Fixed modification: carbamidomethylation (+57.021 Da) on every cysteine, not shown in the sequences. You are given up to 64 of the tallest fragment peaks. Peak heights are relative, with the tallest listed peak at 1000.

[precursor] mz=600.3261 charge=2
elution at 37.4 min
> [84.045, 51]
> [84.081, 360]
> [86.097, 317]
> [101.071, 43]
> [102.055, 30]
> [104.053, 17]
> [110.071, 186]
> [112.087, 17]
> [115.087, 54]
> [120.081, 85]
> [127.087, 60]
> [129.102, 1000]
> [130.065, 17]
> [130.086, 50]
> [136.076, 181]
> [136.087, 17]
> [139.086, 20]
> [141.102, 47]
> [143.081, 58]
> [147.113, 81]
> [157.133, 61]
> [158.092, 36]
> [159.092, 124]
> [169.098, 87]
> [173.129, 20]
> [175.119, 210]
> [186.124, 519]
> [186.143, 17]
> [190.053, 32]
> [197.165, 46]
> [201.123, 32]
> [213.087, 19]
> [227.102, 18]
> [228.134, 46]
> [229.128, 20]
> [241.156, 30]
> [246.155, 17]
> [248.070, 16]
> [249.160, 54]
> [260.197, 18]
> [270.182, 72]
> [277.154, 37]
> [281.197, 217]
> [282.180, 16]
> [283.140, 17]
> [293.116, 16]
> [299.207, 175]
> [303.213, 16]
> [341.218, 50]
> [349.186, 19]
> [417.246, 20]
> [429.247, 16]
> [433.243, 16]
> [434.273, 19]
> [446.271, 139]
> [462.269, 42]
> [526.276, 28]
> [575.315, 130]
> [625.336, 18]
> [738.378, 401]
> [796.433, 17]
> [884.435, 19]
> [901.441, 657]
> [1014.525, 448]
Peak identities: 175.119 -> y1+ +R, 246.155 -> y2+ +A, 446.271 -> y4+ +SL, 575.315 -> y5+ +E, 738.378 -> y6+ +Y, 901.441 -> y7+ +Y, 1014.525 -> y8+ +L, 186.124 -> b2+ +GK, 299.207 -> b3+ +L, 462.269 -> b4+ +Y, 625.336 -> b5+ +Y, 158.092 -> y1-NH3+, 229.128 -> y2-NH3+, 429.247 -> y4-NH3+, 169.098 -> b2-NH3+, 281.197 -> b3-H2O+, 282.180 -> b3-NH3+, 434.273 -> a4+, 173.129 -> int(SL-CO), 201.123 -> int(SL), 249.160 -> int(LY-CO), 277.154 -> int(LY), 84.045 -> imm(E-H2O), 84.081 -> imm(K-NH3), 86.097 -> imm(L/I), 102.055 -> imm(E), 112.087 -> imm(R-NH3), 136.076 -> imm(Y)
Best candidate: GKLYYESLAR, probability 0.99
Modified residues: none
Formula: C55H86N14O16
Error: +2.5 ppm
Explained intensity: 64%
Backbone bonds with an ion: 7 of 9
Order not shown by the fragments: G1-K2, S7-L8

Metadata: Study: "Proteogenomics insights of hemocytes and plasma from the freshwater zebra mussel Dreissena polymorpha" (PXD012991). Sample species: Dreissena polymorpha. Proteogenomic study of zebra mussel hemolymph combining RNA-seq-derived protein databases with shotgun proteomics to discover immune proteins in hemocytes and plasma. Four hemolymph-derived protein samples were analysed. For digestion, trypsin was used. Run on Q Exactive.